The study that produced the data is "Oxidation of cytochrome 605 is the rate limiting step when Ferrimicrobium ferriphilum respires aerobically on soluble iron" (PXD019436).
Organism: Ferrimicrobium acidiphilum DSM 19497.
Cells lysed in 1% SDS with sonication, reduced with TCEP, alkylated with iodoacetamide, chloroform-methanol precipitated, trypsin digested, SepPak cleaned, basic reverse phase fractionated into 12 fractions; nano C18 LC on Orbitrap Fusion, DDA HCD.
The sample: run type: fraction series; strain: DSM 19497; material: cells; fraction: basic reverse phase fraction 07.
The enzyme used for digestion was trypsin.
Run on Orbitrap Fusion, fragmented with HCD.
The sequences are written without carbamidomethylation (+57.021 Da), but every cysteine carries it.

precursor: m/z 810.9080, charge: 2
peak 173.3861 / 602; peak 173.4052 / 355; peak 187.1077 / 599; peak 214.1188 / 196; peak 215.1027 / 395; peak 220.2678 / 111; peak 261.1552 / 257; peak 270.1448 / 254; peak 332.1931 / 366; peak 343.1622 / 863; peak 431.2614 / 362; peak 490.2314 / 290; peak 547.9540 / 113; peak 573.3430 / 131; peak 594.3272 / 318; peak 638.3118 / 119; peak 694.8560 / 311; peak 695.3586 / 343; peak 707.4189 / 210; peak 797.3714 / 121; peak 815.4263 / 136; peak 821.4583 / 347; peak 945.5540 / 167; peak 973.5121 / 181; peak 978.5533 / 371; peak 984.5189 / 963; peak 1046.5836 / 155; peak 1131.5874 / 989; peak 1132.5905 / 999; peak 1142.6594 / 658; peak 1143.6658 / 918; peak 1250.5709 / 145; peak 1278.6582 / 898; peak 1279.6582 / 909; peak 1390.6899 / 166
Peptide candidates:
#1 DVQFFYNLYVANK 99%
Formula: C78H109N17O21; Bond coverage: 10 of 12; Species: Ferrimicrobium acidiphilum; Residues the ladder does not order: D1-V2, N12-K13
Fragment annotation: a2+ 187.11 | b2+ 215.10 | y2+ 261.16 | y3+ 332.19 | b3+ 343.16 | y4+ 431.26 | b4+ 490.23 | y5+ 594.33 | y11-NH3++ 695.36 | y6+ 707.42 | y7+ 821.46 | y8+ 984.52 | y9+ 1131.59 | y9+ M+1 1132.59 | y10+ 1278.66 | y10+ M+1 1279.66